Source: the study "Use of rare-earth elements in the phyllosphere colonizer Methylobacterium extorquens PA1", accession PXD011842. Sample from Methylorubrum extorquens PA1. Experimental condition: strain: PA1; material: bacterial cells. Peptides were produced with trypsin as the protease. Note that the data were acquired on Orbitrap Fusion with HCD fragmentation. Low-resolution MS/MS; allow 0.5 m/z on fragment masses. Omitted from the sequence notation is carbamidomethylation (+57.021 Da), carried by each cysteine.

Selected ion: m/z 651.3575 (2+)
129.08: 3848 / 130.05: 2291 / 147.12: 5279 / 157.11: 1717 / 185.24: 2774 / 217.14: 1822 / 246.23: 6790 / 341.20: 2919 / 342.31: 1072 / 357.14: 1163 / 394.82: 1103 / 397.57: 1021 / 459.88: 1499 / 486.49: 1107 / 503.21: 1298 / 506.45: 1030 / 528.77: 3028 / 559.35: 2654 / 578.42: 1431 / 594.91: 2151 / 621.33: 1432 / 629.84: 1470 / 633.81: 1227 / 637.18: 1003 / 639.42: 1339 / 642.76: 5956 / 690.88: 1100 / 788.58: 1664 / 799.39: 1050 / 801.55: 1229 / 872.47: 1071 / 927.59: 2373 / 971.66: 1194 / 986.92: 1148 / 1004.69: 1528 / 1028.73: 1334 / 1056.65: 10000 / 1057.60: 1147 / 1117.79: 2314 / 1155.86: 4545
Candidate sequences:
- LALTDREQEVK: almost certain
Chemical formula: C55H96N16O20
Calculated mass: 1300.6987 Da
Error: +1.4 ppm
Backbone bonds with an ion: 8 of 10
Measured neutral mass: 1300.700 Da
Residues the ladder does not order: T4-D5, R6-E7
Assigned peaks:
* 1056.65 = b(9)
* 246.23 = y(2)
* 642.76 = parent-H2O^2
* 147.12 = y(1)
* 1155.86 = b(10)
* 129.08 = y(1)-H2O
* 528.77 = b(9)^2
* 185.24 = b(2)
* 559.35 = y(9)^2
* 927.59 = b(8)
* 1117.79 = y(9)
* 594.91 = y(10)^2
* 157.11 = a(2)
* 788.58 = y(6)
* 1004.69 = y(8)
* 578.42 = b(10)^2
* 503.21 = y(4) or y(8)^2
* 1057.60 = b(9) M+1
* 486.49 = y(4)-NH3 or a(5)
* 394.82 = y(6)^2
* 799.39 = b(7)